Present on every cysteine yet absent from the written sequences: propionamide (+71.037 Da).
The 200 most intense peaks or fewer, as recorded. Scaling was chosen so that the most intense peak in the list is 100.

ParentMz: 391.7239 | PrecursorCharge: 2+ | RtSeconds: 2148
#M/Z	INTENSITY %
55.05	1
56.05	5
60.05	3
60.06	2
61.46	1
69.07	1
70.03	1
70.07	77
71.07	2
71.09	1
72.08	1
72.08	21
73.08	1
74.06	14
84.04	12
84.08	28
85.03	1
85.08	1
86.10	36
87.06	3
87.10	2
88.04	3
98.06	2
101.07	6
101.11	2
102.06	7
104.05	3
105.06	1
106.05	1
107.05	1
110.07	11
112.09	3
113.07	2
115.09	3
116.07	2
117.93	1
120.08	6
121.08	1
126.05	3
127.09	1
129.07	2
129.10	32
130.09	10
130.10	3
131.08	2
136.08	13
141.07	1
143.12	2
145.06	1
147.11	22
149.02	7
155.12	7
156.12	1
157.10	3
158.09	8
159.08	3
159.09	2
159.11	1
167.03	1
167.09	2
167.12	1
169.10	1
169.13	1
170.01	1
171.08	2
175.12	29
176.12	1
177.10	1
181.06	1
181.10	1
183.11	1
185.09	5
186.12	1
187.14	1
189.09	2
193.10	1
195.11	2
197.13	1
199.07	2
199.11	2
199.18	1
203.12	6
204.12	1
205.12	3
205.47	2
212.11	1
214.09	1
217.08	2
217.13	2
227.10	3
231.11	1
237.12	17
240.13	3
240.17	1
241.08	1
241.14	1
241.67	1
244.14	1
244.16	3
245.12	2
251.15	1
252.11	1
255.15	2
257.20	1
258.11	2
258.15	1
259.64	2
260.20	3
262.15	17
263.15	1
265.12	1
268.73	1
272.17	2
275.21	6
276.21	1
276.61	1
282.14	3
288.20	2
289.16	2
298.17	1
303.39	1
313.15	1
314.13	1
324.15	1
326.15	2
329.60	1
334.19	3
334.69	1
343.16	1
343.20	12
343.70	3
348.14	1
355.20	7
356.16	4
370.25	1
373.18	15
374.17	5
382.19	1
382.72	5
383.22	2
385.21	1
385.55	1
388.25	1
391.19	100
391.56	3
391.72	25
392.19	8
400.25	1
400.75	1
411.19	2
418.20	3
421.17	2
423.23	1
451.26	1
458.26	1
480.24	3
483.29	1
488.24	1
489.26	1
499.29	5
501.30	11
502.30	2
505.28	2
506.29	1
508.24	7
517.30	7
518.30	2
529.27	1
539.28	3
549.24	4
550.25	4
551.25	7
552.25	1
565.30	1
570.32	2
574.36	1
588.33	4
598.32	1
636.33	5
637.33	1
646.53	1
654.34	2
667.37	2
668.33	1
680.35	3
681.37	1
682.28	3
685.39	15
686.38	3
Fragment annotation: 70.07: immonium P | 86.10: immonium L/I | 129.10: y1-H2O | 84.08: immonium K-NH3 | 391.72: precursor++ | 147.11: y1 | 501.30: y5 | 130.09: y1-NH3 | 355.20: int PGLS | 185.09: b2 | 636.33: b7 | 382.72: precursor-H2O++ | 60.05: a1 | 157.10: a2 | 282.14: b3 | 240.13: int GLS-H2O | 130.10: y1-H2O 13C | 101.11: immonium K | 71.07: immonium P 13C | 502.30: y5 13C | 383.22: precursor-H2O++ 13C | 87.10: immonium L/I 13C | 258.15: int GLS | 483.29: y5-H2O | 85.08: immonium K-NH3 13C | 241.14: int GLS-H2O 13C
Peptide: SPPPGLSK
Confidence: about even, 55%

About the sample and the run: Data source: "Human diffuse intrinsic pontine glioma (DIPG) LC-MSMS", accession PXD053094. Sample: Homo sapiens. Conditions of this sample: material: anti-Flag immunoprecipitate from whole-cell lysate; extract: Flag affinity pull-down, SDS-PAGE gel bands. The sample was digested using trypsin. Fragmentation: HCD; instrument: Q Exactive HF.